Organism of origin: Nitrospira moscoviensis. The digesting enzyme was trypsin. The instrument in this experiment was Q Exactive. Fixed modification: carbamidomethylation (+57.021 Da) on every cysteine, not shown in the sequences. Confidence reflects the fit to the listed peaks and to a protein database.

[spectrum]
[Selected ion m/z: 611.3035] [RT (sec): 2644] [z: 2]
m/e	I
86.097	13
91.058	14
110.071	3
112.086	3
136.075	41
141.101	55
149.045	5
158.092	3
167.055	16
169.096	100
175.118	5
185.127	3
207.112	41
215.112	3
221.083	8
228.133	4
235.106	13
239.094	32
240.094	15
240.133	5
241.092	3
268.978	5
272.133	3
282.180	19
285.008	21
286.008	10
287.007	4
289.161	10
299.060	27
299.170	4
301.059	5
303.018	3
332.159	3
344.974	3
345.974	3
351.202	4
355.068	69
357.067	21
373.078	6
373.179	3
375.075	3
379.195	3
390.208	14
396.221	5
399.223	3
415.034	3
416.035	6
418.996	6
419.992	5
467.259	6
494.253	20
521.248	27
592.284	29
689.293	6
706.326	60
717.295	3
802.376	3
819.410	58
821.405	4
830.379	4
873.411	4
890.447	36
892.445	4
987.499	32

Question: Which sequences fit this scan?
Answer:
1) YAPALNAMTGGR [99%]

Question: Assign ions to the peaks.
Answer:
169.096 → internal AP
706.326 → y7
819.410 → y8
141.101 → internal AP-CO
136.075 → Imm-Y
207.112 → a2
890.447 → y9
987.499 → y10
592.284 → y6
521.248 → y5
494.253 → y10^2
282.180 → internal PAL
390.208 → y4
86.097 → Imm-L/I
235.106 → b2
289.161 → y3
467.259 → internal PALNA
396.221 → internal PALN
175.118 → y1
240.133 → internal APA
228.133 → internal LN
299.170 → internal ALN
112.086 → Imm-R-NH3
332.159 → b3
373.179 → y4-NH3
158.092 → y1-NH3
185.127 → internal AL
272.133 → y3-NH3
215.112 → y2-NH3

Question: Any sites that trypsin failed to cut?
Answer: Zero missed sites.

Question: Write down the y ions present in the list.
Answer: y1, y3, y4, y5, y6, y7, y8, y9 and y10.

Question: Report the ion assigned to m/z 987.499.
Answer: The ion y10 gives the peak at m/z 987.499; it corresponds to the last 10 residues (PALNAMTGGR), charge 1+.